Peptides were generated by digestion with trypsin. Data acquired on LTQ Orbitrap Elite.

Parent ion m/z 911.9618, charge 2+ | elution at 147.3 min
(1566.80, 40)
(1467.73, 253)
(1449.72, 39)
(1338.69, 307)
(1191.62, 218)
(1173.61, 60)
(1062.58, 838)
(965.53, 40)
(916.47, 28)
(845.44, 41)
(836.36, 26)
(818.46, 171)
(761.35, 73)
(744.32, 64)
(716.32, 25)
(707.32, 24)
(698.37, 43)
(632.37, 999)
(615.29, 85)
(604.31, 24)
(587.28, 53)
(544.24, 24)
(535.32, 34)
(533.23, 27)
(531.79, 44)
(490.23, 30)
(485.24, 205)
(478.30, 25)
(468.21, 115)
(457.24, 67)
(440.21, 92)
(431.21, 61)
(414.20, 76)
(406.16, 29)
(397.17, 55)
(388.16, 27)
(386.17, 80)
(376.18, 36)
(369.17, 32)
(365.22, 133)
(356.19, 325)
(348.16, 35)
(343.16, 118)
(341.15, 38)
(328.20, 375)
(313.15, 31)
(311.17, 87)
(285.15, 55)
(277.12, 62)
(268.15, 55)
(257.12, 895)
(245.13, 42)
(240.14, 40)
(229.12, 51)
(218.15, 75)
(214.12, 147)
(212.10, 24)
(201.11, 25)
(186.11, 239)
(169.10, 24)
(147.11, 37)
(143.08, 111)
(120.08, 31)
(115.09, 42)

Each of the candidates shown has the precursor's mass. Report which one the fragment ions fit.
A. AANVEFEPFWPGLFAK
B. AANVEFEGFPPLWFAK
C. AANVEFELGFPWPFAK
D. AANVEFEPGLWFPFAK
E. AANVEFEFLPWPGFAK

A.

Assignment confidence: very high, 99%
Peak identities: 147.11 [y1] | 218.15 [y2] | 365.22 [y3] | 478.30 [y4] | 535.32 [y5] | 632.37 [y6] | 818.46 [y7] | 965.53 [y8] | 1062.58 [y9] | 531.79 [y9^2+] | 1191.62 [y10] | 1338.69 [y11] | 1467.73 [y12] | 1566.80 [y13] | 143.08 [b2] | 257.12 [b3] | 356.19 [b4] | 485.24 [b5] | 761.35 [b7] | 1173.61 [y10-H2O] | 1449.72 [y12-H2O] | 468.21 [b5-NH3] | 744.32 [b7-NH3] | 115.09 [a2] | 328.20 [a4] | 457.24 [a5] | 214.12 [int(NV)] | 245.13 [int(PF)] | 285.15 [int(ANV)] | 343.16 [int(NVE)] | 406.16 [int(EFE)] | 431.21 [int(PFW)] | 490.23 [int(NVEF)] | 698.37 [int(PFWPGL)] | 120.08 [imm F]